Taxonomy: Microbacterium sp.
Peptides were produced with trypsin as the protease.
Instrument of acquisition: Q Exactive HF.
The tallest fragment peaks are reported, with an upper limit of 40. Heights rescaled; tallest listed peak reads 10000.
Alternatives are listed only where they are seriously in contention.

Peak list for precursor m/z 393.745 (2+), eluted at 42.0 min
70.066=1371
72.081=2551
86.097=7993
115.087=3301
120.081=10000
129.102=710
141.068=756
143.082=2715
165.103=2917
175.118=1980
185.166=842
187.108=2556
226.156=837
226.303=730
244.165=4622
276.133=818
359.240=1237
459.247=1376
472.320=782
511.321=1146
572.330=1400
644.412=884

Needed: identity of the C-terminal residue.
That is arginine (R).

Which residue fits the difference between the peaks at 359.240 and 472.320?
Taking the difference yields 113.080, in agreement with leucine or isoleucine (L/I), residue mass 113.084.

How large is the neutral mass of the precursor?
It comes to 785.475 Da, via (m/z − 1.00728) × 2.

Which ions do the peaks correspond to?
175.118: y1 +R | 359.240: y3 +LA | 472.320: y4 +L | 644.412: y6 +AT | 143.082: b2 +AA | 115.087: a2 | 86.097: L/I immonium

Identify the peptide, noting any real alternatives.
* AAATLLAR, 0.98